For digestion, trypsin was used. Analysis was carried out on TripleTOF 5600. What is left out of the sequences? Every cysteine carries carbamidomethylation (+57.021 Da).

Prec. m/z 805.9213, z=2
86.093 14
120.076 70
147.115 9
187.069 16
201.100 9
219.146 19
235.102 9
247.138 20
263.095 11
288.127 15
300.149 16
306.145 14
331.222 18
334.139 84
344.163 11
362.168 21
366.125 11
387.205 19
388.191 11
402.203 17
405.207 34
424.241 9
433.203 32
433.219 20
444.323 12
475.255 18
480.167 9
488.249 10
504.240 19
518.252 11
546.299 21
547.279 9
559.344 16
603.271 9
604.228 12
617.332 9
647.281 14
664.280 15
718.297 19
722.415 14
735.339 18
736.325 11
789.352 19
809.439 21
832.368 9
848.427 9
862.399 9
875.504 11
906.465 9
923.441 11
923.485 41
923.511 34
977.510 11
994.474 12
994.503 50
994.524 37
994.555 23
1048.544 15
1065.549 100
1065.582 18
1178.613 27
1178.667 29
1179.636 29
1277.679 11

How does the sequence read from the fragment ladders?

The precursor, m/z 805.9213 with charge state 2+, has neutral mass 1609.828 Da.

For the y series, read from the C-terminus and start from water plus a proton (19.018):
y1 147.115: +128.097 = K
y? 444.323: +297.208 = residues left unassigned
y? 559.344: +115.021 = D
y? 722.415: +163.071 = Y
y? 809.439: +87.024 = S
y? 923.485: +114.046 = N
y? 994.524: +71.039 = A
y? 1065.549: +71.025 = A
What remains between the final y ion and the whole peptide (MH+)? 545.29 = residues left unassigned

b series, N-terminal end first, starting from the mass of a proton (1.007):
b? 187.069: +186.062 = a gap that may be W, or A + D, or E + G (this step gives no order)
b? 334.139: +147.070 = F
b? 433.203: +99.064 = V
b? 546.299: +113.096 = L/I
b? 617.332: +71.033 = A

Reading, N- to C-terminus: [186.062 Da]FVLAANSYD[297.208 Da]K (unresolved stretches are given as masses). L is written for L/I.

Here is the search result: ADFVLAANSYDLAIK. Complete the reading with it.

186.062 Da is AD, whose residues add up to 186.064.
297.208 Da is LAI, whose residues add up to 297.205.
The whole peptide comes to 1609.835 Da, against 1609.828 measured.

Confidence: 99%
Annotation: 1065.549 is y10; 334.139 is b3; 923.485 is y8; 994.524 is y9; 433.203 is b4; 546.299 is b5; 809.439 is y7; 475.255 is internal DFVL; 559.344 is y5; 187.069 is b2; 1048.544 is y10-17; 722.415 is y6; 306.145 is a3; 444.323 is y4; 977.510 is y9-17; 906.465 is y8-17; 617.332 is b6; 147.115 is y1